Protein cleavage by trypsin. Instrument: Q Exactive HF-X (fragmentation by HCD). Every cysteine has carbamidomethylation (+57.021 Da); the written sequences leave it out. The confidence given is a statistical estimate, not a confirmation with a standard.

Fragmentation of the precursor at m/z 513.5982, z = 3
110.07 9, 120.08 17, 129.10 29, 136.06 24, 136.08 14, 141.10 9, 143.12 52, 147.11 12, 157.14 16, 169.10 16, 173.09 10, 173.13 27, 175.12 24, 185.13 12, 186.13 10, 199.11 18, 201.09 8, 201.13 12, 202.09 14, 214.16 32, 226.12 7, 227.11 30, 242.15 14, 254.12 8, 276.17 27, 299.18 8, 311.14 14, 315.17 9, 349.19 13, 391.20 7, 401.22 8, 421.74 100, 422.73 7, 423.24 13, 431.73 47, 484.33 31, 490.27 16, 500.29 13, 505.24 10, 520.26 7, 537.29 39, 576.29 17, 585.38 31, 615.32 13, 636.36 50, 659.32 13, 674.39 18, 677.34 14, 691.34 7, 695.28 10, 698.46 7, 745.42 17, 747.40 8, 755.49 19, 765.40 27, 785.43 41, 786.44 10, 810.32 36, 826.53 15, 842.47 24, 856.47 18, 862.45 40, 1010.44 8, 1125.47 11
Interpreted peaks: {"y1": 175.12, "y2": 276.17, "y3": 423.24, "y4": 537.29, "y5": 636.36, "y6": 765.40, "y7": 862.45, "y7++": 431.73, "b4": 505.24, "b5": 576.29, "b6": 677.34, "y4-NH3": 520.26, "y7-H2O++": 422.73, "b2-NH3": 226.12, "b6-H2O": 659.32, "int(KDF)": 391.20, "F immonium": 120.08}
Leading candidate: NKDFATPEVNFTR
Confidence in the match: 0.99
Alternative assignments: -
Modifications: none; Chemical formula: C68H103N19O22; Theoretical neutral mass: 1537.7525 Da; Error: +13.2 ppm; Share of listed intensity explained: 30%; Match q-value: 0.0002; Source protein: Uncharacterized protein (RAK27_13545, A0AAW9K8W5); Location: 311-323; Organism: Carnobacterium maltaromaticum; Observed mass: 1537.773 Da
Apparently also in the isolation window: EAAGLTPVIR, 2+, precursor 513.81. Ions: b2 201.09, y4 484.33, y5 585.38, y6 698.46, y7 755.49